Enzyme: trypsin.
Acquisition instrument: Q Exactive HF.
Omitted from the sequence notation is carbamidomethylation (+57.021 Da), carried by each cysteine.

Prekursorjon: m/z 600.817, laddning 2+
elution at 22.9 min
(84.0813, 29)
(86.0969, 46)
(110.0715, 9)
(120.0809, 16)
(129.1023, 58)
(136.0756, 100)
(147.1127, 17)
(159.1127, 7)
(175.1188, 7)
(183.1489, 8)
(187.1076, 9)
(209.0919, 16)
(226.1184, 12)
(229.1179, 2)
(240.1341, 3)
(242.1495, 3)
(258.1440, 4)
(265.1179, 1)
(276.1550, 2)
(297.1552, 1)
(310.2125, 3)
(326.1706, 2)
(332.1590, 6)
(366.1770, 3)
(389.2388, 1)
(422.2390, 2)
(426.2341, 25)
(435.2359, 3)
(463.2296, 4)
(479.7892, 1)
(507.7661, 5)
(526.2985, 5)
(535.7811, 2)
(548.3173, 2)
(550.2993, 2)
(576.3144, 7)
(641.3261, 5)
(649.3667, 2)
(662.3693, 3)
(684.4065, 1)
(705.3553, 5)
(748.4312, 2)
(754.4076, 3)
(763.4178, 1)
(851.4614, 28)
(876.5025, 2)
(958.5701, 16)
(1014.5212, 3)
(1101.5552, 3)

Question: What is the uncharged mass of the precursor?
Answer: Applying (m/z − 1.00728) × 2 yields 1199.619 Da.

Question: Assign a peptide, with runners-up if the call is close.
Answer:
  VSYPIDHIEK (confident)

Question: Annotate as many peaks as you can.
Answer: 136.08 imm Y | 129.10 y1-H2O | 86.10 imm L/I | 84.08 imm K-NH3 | 851.46 y7 | 426.23 y7++ | 147.11 y1 | 187.11 b2 | 110.07 imm H | 159.11 a2 | 576.31 internal-PIDHI | 332.16 b3-H2O | 526.30 y4 | 641.33 y5 | 705.36 internal-PIDHIE | 507.77 y8++ | 463.23 internal-PIDH | 258.14 y2-H2O | 1101.56 y9 | 754.41 y6 | 366.18 internal-IDH | 1014.52 y8 | 276.16 y2 | 229.12 internal-ID | 326.17 internal-PID | 389.24 y3

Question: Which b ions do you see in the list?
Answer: b2.

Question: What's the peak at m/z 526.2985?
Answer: m/z 526.2985 is identified as y4, representing the last 4 residues (HIEK), charge 1+.

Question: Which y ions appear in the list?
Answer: y1, y2, y3, y4, y5, y6, y7, y8 and y9.